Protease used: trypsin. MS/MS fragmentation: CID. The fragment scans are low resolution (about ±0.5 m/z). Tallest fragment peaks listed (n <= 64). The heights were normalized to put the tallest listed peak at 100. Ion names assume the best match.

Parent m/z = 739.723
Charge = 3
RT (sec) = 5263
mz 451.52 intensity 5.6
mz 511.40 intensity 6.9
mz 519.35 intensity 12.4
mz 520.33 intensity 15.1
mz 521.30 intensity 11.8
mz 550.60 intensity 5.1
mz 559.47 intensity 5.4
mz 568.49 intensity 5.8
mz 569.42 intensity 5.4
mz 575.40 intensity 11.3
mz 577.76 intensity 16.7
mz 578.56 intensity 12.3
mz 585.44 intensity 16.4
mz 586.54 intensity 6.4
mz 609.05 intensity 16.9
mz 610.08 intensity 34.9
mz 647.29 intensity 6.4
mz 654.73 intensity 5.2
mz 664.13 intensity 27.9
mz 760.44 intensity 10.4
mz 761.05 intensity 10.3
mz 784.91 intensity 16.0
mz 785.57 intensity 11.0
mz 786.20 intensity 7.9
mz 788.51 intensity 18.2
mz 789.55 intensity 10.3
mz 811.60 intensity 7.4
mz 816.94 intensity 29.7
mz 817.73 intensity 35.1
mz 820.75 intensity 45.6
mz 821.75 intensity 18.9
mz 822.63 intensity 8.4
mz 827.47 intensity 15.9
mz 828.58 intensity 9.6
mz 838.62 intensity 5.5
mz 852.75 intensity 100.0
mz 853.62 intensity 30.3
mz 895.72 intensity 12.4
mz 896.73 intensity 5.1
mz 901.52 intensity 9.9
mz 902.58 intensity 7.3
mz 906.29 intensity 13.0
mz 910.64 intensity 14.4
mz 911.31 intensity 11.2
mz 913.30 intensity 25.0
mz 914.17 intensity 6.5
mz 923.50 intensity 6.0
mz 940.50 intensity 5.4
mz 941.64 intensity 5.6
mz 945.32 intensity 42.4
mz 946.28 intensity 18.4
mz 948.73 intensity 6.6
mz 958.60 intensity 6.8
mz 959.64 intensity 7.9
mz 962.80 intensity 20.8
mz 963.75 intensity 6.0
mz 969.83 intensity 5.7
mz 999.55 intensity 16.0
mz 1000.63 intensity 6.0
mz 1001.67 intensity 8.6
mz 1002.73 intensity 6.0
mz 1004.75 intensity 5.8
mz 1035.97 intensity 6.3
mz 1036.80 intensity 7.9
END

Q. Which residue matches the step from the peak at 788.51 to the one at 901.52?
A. Measured gap 113.01 versus residue mass 113.08: a match to leucine or isoleucine (L/I).

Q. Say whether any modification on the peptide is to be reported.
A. Yes. Present: carbamidomethylation on K5 and oxidation on M20.

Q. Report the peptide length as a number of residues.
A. Its length is 21 residues.

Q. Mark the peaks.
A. [(575.40, "y5"), (788.51, "y7 +GR"), (901.52, "y8 +I"), (559.47, "y10++ +SE"), (610.08, "y11++ +T"), (760.44, "y14++ +EGD"), (816.94, "y15++ +L"), (852.75, "y16++ +A"), (945.32, "y17++ +K(+57.02)"), (1001.67, "y18++ +L"), (827.47, "b8"), (999.55, "b10 +GD"), (906.29, "b18++"), (962.80, "b19++ +I"), (585.44, "b6 or b12-H2O++"), (789.55, "y7 13C"), (828.58, "b8 13C"), (902.58, "y8 13C"), (1000.63, "b10 13C")]

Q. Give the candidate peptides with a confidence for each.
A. GSALK(+57.02)ALEGDTSEIGRPAIM(+15.99)K [probable]